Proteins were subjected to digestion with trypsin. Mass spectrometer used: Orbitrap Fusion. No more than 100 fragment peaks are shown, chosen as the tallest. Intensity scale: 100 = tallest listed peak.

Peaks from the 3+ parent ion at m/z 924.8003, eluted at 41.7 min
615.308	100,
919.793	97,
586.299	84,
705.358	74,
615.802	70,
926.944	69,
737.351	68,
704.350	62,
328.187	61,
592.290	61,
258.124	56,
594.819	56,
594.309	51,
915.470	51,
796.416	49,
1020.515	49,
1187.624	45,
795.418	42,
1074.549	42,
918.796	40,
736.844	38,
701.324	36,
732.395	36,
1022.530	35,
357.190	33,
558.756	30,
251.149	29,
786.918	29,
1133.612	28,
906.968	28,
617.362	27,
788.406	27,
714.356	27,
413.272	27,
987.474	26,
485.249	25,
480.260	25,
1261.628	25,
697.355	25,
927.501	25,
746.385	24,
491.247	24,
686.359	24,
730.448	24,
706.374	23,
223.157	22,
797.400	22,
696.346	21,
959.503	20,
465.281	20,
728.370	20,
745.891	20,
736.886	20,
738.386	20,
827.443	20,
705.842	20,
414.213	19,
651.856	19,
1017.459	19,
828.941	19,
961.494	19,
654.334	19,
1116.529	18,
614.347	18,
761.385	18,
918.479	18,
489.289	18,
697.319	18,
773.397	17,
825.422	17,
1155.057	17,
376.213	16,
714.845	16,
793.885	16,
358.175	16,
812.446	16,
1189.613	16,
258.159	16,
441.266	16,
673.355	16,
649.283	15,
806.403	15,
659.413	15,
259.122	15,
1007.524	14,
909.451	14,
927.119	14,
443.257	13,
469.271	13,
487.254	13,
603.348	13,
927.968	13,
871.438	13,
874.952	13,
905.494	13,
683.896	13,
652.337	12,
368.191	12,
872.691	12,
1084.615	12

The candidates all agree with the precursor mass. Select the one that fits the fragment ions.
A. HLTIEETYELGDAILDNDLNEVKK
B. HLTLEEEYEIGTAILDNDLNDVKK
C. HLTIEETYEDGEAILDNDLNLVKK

Select A (HLTIEETYELGDAILDNDLNEVKK). Number of matched b and y ions: 17 for A, 4 for B and 7 for C.

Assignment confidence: secure, 99%
Peak identities:
223.157  a2
251.149  b2
465.281  b4
480.260  y8++
558.756  b9++
594.309  y10++
615.308  b10++
617.362  y5
701.324  b12++
705.358  b6-H2O
730.448  y6
736.844  b13++
737.351  b13++ 13C
806.403  b7-H2O
828.941  y15++
918.796  p-H2O+++
959.503  y8
987.474  b8
1074.549  y9
1116.529  b9
1187.624  y10
1261.628  y22++